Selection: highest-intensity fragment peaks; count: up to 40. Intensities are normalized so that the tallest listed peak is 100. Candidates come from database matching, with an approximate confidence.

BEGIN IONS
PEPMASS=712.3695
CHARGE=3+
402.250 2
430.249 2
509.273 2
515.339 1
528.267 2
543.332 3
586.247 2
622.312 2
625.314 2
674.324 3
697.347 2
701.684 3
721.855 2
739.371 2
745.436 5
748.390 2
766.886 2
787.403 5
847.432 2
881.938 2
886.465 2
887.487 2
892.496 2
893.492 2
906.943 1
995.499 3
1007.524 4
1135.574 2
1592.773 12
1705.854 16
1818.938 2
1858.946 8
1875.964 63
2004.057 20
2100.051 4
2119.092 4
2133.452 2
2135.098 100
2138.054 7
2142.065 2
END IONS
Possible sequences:
1. MKGLIDEVNQDFTNRINK: confident, 99%
Mods: none
Monoisotopic mass: 2134.0841 Da
Intensity explained: 83%
Cleavages seen: 12 of 17
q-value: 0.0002
Source protein: Fibrinogen alpha chain (FGA, P02671)
Protein's organism: Homo sapiens
Observed mass: 2134.087 Da
Residues the ladder does not order: T13-K18
Explained peaks: 2135.098 -> precursor, 1875.964 -> y16, 2004.057 -> y17, 1705.854 -> y14, 1592.773 -> y13, 1858.946 -> y16-NH3, 745.436 -> y6, 787.403 -> b7, 1007.524 -> y8, 543.332 -> b5, 1818.938 -> y15, 1135.574 -> y9, 622.312 -> b11 2+, 739.371 -> y12 2+, 625.314 -> y10 2+, 430.249 -> b4, 892.496 -> y7, 886.465 -> b8, 515.339 -> a5

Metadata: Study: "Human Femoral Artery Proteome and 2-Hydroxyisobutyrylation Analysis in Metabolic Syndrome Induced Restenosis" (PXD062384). Organism: Homo sapiens. Cleavage enzyme: trypsin. Acquired on timsTOF Pro. Peaks come from MaxQuant's processed lists, in which most multiply charged fragments are given as 1+.